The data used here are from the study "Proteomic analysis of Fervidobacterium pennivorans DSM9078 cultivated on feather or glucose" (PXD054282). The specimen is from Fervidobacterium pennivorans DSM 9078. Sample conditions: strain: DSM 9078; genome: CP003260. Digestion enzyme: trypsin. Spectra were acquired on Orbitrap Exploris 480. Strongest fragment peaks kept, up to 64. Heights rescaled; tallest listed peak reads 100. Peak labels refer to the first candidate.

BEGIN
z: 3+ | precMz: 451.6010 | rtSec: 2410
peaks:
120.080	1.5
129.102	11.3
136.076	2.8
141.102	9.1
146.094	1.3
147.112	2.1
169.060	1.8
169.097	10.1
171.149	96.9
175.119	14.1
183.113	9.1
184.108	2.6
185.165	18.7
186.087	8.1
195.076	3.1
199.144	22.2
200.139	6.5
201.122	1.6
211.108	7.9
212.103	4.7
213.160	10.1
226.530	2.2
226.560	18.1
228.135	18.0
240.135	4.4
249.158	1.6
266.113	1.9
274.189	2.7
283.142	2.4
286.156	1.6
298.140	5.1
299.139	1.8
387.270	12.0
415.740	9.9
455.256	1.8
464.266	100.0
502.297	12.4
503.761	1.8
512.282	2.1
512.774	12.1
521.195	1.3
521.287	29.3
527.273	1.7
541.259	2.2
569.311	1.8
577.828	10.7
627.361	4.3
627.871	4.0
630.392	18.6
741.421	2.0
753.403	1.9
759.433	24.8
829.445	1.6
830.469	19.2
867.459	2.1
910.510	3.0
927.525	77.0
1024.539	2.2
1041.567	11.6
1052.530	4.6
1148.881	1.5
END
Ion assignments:
y1	175.119
y2	274.189
y3	387.270
y4	502.297
y5	630.392
y6	759.433
y7	830.469
y7++	415.740
y8	927.525
y8++	464.266
y9	1041.567
y9++	521.287
y10++	577.828
y11++	627.361
b2	199.144
y6-H2O	741.421
y8-H2O++	455.256
y9-NH3	1024.539
y9-H2O++	512.282
y9-NH3++	512.774
y10-NH3++	569.311
a2	171.149
int. PA-CO	141.102
int. PA	169.097
int. NP-CO	184.108
int. VI-CO	185.165
int. IN-CO	200.139
int. NP	212.103
int. VI	213.160
int. IN	228.135
int. NPA	283.142
int. PAE	298.140
int. PAEKD	541.259
What it could be:
- VVINPAEKDLVR - 99%
Formula: C60H105N17O18
Theoretical neutral mass: 1351.7823 Da
Error: -0.9 ppm
Intensity explained: 85%
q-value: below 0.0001
Organism: Fervidobacterium pennivorans
Neutral mass: 1351.781 Da
Residues the ladder does not order: none